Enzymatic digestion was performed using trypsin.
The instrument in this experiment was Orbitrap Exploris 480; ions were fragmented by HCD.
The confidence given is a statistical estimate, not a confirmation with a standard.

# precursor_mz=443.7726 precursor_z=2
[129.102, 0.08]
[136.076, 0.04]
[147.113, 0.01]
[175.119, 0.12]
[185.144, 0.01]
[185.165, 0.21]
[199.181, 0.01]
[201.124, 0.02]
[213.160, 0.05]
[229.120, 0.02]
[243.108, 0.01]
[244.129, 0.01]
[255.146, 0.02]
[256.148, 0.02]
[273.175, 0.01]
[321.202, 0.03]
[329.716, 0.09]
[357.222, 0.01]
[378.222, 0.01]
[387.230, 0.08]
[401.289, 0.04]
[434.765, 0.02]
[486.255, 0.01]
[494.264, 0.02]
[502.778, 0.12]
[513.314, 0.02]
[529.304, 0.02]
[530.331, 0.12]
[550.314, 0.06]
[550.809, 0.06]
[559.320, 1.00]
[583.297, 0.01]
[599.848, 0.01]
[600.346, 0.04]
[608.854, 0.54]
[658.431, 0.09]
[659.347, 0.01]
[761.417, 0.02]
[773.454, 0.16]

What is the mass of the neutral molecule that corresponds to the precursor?
885.531 Da = 2 × (m/z − 1.00728).

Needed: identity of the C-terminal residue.
That is arginine (R).

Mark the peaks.
- y1+, 175.119
- y3+, 401.289
- y4+, 530.331
- y5+, 658.431
- y5++, 329.716
- y6+, 773.454
- y6++, 387.230
- b2+, 229.120
- b4+, 486.255
- y5-NH3++, 321.202
- y6-H2O++, 378.222
- a2+, 201.124
- prec-H2O++, 434.765

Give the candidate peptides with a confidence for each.
  IDKELIR (confidence 99%)

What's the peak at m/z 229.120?
The ion b2+ gives the peak at m/z 229.120; it corresponds to the first 2 residues (ID), charge 1+.

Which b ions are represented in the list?
b2 and b4.

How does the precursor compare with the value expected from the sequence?
The computed m/z is 443.7715; the error is therefore +2.6 ppm.